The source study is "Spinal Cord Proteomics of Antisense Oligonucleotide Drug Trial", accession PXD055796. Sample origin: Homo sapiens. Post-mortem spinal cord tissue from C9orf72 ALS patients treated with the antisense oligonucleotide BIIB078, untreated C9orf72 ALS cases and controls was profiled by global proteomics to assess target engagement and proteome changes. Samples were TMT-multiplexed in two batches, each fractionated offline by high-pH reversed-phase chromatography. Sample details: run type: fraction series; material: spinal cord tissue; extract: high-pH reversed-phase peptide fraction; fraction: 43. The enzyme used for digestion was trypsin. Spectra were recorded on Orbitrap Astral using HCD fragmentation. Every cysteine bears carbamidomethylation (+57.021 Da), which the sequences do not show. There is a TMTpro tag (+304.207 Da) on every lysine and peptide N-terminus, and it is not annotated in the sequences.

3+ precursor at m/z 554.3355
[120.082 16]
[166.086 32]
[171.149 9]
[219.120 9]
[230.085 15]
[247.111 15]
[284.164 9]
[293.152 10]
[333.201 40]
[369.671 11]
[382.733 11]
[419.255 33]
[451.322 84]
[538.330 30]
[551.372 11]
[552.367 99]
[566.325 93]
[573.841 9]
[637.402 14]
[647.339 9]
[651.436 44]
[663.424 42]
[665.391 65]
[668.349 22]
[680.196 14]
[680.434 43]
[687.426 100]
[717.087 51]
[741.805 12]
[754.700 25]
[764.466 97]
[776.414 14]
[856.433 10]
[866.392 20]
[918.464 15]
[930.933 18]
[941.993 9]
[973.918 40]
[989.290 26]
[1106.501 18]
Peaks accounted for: 451.322 y1 +K | 552.367 y2 +T | 651.436 y3 +V | 419.255 b1 +N | 566.325 b2 +F | 665.391 b3 +V | 764.466 b4 +V | 538.330 a2 | 637.402 a3 | 247.111 internal VM[+15.9949] | 120.082 imm F
Suggested sequence: NFVVVM[+15.9949]VTK
ID confidence: very high, 99%
Molecular formula: C64[13C]14H131N13[15N]4O19S; Bond coverage: 7 of 8